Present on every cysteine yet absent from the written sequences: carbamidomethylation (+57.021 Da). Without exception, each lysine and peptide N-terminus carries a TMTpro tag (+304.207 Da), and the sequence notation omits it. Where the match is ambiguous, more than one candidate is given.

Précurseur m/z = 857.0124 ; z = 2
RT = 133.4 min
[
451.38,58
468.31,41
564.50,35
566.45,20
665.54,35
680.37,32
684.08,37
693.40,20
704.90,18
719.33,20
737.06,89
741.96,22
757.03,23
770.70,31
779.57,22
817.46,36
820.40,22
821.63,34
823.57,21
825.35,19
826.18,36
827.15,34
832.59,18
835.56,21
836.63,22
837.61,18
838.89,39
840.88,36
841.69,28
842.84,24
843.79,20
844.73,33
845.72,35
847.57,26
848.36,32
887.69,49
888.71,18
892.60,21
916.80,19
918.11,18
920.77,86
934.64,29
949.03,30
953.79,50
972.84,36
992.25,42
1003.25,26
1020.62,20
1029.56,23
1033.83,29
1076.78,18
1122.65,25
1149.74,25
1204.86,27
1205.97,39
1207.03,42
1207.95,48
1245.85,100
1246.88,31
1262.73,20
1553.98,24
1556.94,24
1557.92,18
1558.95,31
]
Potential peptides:
  YPDVIQELK, very strong
Molecular formula: C67[13C]14H131N13[15N]4O22
Calculated mass: 1712.0006 Da
Cleavages seen: 7 of 8
Taxon: Homo sapiens
Fragment ions: 451.38 -> y1; 468.31 -> b1; 564.50 -> y2; 680.37 -> b3; 693.40 -> y3; 779.57 -> b4; 821.63 -> y4; 848.36 -> precursor-H2O++; 892.60 -> b5; 934.64 -> y5; 1020.62 -> b6; 1033.83 -> y6; 1149.74 -> b7; 1245.85 -> y8; 1246.88 -> y8 13C; 1262.73 -> b8

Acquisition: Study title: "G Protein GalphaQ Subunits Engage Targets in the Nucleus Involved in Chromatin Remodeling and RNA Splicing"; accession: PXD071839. Taxonomy: Homo sapiens. Sample details: strain: HEK293A; material: cells; extract: streptavidin pulldown of biotinylated proteins; multiplexed conditions: Galphaq(Q209L)-TurboID, Galphaq(wild type)-TurboID, TurboID-CaaX control. Digestion enzyme: trypsin. How were the spectra acquired? On Orbitrap Fusion, using CID. Fragment masses are of low resolution, good to about 0.5 m/z.